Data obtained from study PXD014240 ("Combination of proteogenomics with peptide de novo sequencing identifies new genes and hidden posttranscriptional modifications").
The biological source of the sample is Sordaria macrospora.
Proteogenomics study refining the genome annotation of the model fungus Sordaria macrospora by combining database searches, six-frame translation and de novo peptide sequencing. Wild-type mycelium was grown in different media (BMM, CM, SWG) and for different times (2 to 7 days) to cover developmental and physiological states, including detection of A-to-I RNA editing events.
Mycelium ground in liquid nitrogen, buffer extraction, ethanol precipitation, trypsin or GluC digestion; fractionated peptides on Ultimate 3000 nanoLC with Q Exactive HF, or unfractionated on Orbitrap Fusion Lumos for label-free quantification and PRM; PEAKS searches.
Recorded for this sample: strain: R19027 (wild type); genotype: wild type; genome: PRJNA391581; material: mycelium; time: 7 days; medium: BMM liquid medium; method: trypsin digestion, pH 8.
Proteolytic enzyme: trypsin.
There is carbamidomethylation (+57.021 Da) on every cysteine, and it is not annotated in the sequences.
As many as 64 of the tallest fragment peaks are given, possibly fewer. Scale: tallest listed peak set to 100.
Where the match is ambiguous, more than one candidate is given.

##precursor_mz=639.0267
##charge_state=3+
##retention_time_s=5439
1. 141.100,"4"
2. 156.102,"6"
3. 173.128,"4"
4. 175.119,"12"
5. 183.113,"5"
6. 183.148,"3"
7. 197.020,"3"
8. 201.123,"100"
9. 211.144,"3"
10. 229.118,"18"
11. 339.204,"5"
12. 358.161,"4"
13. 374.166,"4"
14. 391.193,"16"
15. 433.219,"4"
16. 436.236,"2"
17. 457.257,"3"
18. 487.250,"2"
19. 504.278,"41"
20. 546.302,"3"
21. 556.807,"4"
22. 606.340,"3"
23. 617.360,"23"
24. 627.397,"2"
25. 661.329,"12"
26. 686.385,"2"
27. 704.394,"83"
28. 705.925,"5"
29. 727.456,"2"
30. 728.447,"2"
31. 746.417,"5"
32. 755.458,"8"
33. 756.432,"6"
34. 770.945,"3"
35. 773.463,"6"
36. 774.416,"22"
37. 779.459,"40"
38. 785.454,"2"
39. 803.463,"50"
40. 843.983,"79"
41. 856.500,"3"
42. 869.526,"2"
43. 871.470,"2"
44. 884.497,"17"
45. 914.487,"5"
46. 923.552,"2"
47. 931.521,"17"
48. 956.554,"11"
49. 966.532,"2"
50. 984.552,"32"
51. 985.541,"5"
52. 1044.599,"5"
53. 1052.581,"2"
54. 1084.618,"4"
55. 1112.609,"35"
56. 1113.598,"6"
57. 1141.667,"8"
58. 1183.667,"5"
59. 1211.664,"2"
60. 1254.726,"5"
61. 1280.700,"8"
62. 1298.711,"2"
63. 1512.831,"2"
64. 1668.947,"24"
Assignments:
201.123  a2
704.394  y6
843.983  y14^2
803.463  y7
504.278  y4
779.459  y13^2
1112.609  b9
984.552  b8
1668.947  y14-H2O
617.360  y5
774.416  b6
229.118  b2
931.521  y8
391.193  y3
175.119  y1
661.329  b5
956.554  a8
1280.700  b11-H2O
1141.667  y10
914.487  y8-NH3
1044.599  y9
705.925  y12^2
339.204  int PLQ
746.417  a6
1084.618  a9
556.807  b9^2
433.219  int EFR
358.161  b3
374.166  y3-NH3
606.340  b10^2
183.148  int LP-CO
211.144  int LP
546.302  int IEFR
770.945  y13-NH3^2
457.257  y8-H2O^2
1298.711  b11
686.385  y6-H2O
785.454  y7-H2O
487.250  y4-NH3
966.532  b8-H2O
436.236  b7^2
871.470  b7
Best match: DIEFRLPLQVSILSER
How sure: 99%
Mods: none
Error: +0.4 ppm
Intensity explained: 88%
Species: Sordaria macrospora
Order not fixed by the main ion series: D1-I2, S14-E15